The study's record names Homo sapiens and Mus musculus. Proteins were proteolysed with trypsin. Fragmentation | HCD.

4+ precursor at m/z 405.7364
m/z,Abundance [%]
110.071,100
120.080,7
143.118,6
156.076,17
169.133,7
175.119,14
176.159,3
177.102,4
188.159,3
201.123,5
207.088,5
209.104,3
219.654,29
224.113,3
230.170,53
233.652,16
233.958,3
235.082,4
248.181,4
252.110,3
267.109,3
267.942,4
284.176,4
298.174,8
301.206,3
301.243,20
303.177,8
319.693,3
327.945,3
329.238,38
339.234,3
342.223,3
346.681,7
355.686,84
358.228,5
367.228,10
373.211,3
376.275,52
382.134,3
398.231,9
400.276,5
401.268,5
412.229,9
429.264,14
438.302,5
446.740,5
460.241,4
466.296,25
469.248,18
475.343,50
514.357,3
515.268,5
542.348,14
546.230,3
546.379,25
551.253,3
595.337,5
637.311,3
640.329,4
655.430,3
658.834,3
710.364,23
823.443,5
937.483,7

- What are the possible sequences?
  1. [+229.1629]-VHEDLNHAVK[+229.1629] - almost certain, 99%

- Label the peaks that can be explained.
  110.071 → imm H
209.104 → int HA
224.113 → int NH-28
230.170 → cleaved tag
233.652 → b2^2+
252.110 → int NH
267.109 → int HE
298.174 → b3^2+
301.243 → a1
329.238 → b1
342.223 → y4^2+
346.681 → b4-18^2+
355.686 → b4^2+
376.275 → y1
382.134 → int HED
412.229 → b5^2+
438.302 → a2
460.241 → b6-18^2+
466.296 → b2
469.248 → b6^2+
475.343 → y2
546.379 → y3
595.337 → b3
710.364 → b4
823.443 → b5
937.483 → b6

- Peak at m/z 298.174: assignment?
  The peak at m/z 298.174 belongs to b3^2+, i.e. the first 3 residues (VHE), charge 2+.

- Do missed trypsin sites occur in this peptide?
  Zero.